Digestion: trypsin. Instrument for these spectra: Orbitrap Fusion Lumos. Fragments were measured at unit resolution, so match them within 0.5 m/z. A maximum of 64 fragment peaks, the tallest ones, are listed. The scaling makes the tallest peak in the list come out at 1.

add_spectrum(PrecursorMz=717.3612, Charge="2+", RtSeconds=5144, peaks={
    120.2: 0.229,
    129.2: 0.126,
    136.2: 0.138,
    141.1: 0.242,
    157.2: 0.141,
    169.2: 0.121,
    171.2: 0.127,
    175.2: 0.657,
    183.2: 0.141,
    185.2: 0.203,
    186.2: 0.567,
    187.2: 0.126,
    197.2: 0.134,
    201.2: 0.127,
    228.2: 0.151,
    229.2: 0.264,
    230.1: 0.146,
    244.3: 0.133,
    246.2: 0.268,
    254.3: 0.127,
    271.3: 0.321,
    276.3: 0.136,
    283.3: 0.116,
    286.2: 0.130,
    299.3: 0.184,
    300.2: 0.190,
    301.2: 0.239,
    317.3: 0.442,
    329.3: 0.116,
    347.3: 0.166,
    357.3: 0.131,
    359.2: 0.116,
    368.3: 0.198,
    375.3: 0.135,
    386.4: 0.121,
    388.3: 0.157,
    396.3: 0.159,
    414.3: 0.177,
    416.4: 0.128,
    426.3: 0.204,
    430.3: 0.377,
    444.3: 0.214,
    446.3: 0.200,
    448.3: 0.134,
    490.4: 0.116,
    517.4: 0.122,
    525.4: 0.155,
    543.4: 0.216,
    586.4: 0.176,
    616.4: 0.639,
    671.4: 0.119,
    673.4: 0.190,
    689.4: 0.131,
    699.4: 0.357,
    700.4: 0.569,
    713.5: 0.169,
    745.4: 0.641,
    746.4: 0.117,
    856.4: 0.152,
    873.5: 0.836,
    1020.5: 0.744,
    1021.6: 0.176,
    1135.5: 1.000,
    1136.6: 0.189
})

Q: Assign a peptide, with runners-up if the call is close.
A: GGALDFQEWLAAR
Certainty: 99%

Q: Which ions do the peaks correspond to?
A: 120.2 F immonium; 157.2 y1-18; 175.2 y1; 186.2 b3; 228.2 y2-18; 229.2 y2-17; 246.2 y2; 271.3 a4; 299.3 b4; 300.2 y3-17; 317.3 y3; 396.3 b5-18; 414.3 b5; 430.3 y4; 543.4 b6-18; 616.4 y5; 671.4 b7-18; 689.4 b7; 745.4 y6; 746.4 y6 iso1; 856.4 y7-17; 873.5 y7; 1020.5 y8; 1021.6 y8 iso1; 1135.5 y9; 1136.6 y9 iso1

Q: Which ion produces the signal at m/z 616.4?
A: The m/z 616.4 peak is y5, meaning the last 5 residues (WLAAR), charge 1+.

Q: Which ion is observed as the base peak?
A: m/z 1135.5 is due to y9, that is, the last 9 residues (DFQEWLAAR), charge 1+.